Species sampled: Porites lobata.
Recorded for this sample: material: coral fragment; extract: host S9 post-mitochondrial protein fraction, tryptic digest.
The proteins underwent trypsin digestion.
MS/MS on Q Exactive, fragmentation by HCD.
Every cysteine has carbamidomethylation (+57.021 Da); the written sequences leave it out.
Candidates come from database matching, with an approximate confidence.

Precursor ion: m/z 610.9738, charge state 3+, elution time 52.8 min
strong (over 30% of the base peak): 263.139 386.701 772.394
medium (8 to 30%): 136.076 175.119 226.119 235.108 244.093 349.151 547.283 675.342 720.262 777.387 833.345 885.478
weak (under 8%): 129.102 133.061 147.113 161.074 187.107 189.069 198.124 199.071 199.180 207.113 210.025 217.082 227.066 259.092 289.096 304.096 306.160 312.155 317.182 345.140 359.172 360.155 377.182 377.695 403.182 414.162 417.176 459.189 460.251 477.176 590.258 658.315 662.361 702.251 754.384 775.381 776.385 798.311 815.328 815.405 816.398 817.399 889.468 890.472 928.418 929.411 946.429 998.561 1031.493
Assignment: DQTSCQIIIPQSAVDR
Match confidence: 99%
Calculated mass: 1829.8942 Da
Precursor mass error: +3.0 ppm
Bonds covered: 10 of 15
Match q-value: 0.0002
Annotation: y1 = 175.119, internal PQ-28 = 198.124, internal PQ = 226.119, b2-17 = 227.066, b2 = 244.093, internal CQ = 289.096, b3 = 345.140, y7-18^2 = 377.695, y7^2 = 386.701, b4-18 = 414.162, y4 = 460.251, internal QTSC = 477.176, y5 = 547.283, y6-17 = 658.315, y6 = 675.342, b6-18 = 702.251, b6 = 720.262, y7-18 = 754.384, y7 = 772.394, b7-18 = 815.328, b7 = 833.345, y8 = 885.478, b8-18 = 928.418, b8-17 = 929.411, b8 = 946.429, y9 = 998.561